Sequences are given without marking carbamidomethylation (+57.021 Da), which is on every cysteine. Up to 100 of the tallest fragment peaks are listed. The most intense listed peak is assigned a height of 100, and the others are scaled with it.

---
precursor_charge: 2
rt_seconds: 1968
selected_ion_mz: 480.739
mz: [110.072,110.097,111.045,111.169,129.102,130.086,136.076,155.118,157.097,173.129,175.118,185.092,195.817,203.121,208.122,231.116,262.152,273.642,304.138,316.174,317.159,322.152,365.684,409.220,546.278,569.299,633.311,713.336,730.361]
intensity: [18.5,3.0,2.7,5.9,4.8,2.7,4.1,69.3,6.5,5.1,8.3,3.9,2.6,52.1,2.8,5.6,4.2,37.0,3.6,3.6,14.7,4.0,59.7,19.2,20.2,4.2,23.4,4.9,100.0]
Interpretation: VMPSHFSR
Assignment confidence: 99%
Molecular formula: C42H65N13O11S
Calculated mass: 959.4647 Da
Organism: Homo sapiens
Neutral mass: 959.463 Da
Residues whose order the peaks leave open: V1-M2
Peak annotations:
110.072	H immonium
157.097	int(PS-CO)
175.118	y1
185.092	int(PS)
203.121	a2
231.116	b2
262.152	y2
273.642	y4++
304.138	int(PSH-H2O)
317.159	y5++
322.152	int(PSH)
365.684	y6++
409.220	y3
546.278	y4
633.311	y5
713.336	y6-NH3
730.361	y6

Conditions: organism=Homo sapiens. Fragmentation technique: HCD.